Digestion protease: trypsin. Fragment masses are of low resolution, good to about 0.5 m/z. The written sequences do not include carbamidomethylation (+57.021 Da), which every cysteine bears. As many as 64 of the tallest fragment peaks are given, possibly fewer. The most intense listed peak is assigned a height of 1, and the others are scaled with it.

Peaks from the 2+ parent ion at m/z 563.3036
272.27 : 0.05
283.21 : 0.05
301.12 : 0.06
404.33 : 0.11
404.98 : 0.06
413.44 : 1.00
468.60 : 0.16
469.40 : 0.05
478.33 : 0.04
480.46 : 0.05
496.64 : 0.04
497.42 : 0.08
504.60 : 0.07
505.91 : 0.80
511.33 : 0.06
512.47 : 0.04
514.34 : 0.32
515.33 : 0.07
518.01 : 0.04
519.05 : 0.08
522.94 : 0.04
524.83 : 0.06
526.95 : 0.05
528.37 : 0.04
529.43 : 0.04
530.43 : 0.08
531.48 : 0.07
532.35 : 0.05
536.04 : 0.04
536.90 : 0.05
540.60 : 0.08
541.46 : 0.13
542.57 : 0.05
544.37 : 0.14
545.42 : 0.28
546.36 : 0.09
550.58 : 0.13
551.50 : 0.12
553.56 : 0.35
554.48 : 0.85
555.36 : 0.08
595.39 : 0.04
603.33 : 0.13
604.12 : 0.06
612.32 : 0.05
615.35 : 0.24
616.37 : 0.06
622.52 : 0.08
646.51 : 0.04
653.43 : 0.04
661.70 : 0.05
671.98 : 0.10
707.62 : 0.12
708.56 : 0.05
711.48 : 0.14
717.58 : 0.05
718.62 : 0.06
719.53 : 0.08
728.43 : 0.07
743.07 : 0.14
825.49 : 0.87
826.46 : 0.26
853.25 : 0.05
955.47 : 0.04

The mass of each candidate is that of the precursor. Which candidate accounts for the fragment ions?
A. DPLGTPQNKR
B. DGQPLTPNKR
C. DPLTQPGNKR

Answer: B
b and y ions with a match: 3 for A, 9 for B and 2 for C.

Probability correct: 99%
Matched peaks:
y(4): 514.34
y(5): 615.35
y(6): 728.43
y(7): 825.49
y(7) 2+: 413.44
y(9) 2+: 505.91
b(3): 301.12
b(5): 511.33
b(6): 612.32
y(6)-NH3: 711.48
b(3)-H2O: 283.21
b(6)-NH3: 595.39
p-H2O 2+: 554.48
y(4) iso1: 515.33
y(5) iso1: 616.37
y(7) iso1: 826.46